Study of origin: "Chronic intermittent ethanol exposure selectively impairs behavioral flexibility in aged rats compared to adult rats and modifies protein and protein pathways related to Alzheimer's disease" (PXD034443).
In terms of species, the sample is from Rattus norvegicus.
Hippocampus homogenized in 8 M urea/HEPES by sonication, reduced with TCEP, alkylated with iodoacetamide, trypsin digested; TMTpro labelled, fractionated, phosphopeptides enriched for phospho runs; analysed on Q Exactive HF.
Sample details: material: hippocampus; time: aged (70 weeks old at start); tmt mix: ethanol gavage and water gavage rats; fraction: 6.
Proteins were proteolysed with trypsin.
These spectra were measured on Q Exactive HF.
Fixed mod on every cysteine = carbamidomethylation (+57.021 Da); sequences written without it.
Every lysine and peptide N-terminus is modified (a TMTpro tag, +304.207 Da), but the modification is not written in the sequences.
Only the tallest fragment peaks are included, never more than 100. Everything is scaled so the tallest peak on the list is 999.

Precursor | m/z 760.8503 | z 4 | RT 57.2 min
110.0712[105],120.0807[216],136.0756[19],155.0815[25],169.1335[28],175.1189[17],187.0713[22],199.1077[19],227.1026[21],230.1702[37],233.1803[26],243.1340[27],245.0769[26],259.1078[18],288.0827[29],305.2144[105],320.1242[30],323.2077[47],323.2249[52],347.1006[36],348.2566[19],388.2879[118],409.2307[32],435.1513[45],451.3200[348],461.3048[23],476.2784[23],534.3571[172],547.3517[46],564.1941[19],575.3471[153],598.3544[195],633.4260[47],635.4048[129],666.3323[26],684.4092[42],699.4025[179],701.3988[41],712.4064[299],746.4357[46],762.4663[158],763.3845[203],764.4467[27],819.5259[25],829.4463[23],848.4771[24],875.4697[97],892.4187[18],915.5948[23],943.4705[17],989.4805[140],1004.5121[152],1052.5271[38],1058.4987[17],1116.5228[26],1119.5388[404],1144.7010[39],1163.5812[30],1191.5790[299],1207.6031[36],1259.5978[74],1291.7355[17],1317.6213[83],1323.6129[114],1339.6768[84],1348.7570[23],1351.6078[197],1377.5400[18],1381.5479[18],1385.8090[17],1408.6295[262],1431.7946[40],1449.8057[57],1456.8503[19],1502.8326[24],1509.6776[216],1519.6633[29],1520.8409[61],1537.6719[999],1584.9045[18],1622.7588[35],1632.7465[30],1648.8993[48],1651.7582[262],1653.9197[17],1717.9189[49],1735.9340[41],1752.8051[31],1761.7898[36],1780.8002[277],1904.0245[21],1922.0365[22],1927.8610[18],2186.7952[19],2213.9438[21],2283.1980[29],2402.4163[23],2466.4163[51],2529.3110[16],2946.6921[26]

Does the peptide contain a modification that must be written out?
Yes, list oxidation on M21.

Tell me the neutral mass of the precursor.
Evaluating 4 × (m/z − 1.00728) gives 3039.372 Da.

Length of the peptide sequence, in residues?
Peptide length = 22 residues.

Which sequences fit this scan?
1. GGGVHYEDACGELEFGDDETM[Oxidation]K: 99%

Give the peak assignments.
110.0712 (immonium H); 120.0807 (immonium F); 136.0756 (immonium Y); 288.0827 (int. GDD); 305.2144 (intact tag); 320.1242 (int. FGD); 347.1006 (int. DAC); 435.1513 (int. FGDD); 451.3200 (y1); 476.2784 (b3); 534.3571 (y2-CH4SO); 547.3517 (a4); 575.3471 (b4); 598.3544 (y2); 635.4048 (y3-CH4SO); 684.4092 (a5); 699.4025 (y3); 712.4064 (b5); 764.4467 (y4-CH4SO); 875.4697 (b6); 943.4705 (y5); 1004.5121 (b7); 1058.4987 (y6); 1119.5388 (b8)

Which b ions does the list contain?
b3, b4, b5, b6, b7 and b8.